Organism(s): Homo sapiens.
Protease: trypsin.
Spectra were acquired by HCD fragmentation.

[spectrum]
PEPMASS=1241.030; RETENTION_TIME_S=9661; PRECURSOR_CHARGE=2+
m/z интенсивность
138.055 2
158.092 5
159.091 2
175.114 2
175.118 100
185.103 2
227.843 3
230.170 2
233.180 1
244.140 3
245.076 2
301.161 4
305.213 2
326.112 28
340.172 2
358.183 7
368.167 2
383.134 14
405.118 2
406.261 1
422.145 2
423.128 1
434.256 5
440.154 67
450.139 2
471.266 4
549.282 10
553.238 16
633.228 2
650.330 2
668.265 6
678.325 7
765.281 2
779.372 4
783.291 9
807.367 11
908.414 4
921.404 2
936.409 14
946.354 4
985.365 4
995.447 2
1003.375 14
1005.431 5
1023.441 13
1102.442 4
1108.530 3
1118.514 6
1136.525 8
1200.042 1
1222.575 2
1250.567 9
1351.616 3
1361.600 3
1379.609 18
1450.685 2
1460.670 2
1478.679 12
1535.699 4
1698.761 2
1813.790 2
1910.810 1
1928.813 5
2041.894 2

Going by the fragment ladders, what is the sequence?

The neutral mass of the precursor (m/z 1241.030, 2+) is 2480.045 Da.

y ladder from the C-terminus, baseline water + proton = 19.018:
y1 175.118: +156.100 = R
y2 326.112: +150.994 = C(+47.98)
y3 383.134: +57.022 = G
y4 440.154: +57.020 = G
y5 553.238: +113.084 = L/I
y6 668.265: +115.027 = D
y7 783.291: +115.026 = D
y8 946.354: +163.063 = Y
y9 1003.375: +57.021 = G
y10 1102.442: +99.067 = V
MH+ minus the last y ion: 1378.61 = residues left unassigned

b series, read from the N-terminus, starting from a proton (1.007):
b1 434.256: +433.249 = E with the terminal +304.21
b2 549.282: +115.026 = D
b3 678.325: +129.043 = E
b4 807.367: +129.042 = E
b5 936.409: +129.042 = E
b6 1023.441: +87.032 = S
b7 1136.525: +113.084 = L/I
b8 1250.567: +114.042 = N
b9 1379.609: +129.042 = E
b10 1478.679: +99.070 = V
b11 1535.699: +57.020 = G
b12 1698.761: +163.062 = Y
b13 1813.790: +115.029 = D
b14 1928.813: +115.023 = D
b15 2041.894: +113.081 = L/I

(tmtpro)-EDEEESLNEVGYDDIGGC(triox)R, calculated mass 2480.046 Da, is the peptide that was matched. The masses do not tell L from I, so that choice is not read from the ladders.

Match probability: 90%
Ions assigned: 175.118: y1, 326.112: y2, 383.134: y3, 440.154: y4, 553.238: y5, 668.265: y6, 783.291: y7, 946.354: y8, 1003.375: y9, 1102.442: y10, 434.256: b1, 549.282: b2, 678.325: b3, 807.367: b4, 936.409: b5, 1023.441: b6, 1136.525: b7, 1250.567: b8, 1379.609: b9, 1478.679: b10, 1535.699: b11, 1698.761: b12, 1813.790: b13, 1928.813: b14, 2041.894: b15, 158.092: y1-NH3, 422.145: y4-H2O, 423.128: y4-NH3, 765.281: y7-H2O, 985.365: y9-H2O, 1005.431: b6-H2O, 1118.514: b7-H2O, 1361.600: b9-H2O, 1460.670: b10-H2O, 1910.810: b14-H2O, 406.261: a1, 650.330: a3, 779.372: a4, 908.414: a5, 995.447: a6, 1108.530: a7, 1222.575: a8, 1351.616: a9, 1450.685: a10, 245.076: int. DE, 305.213: whole tag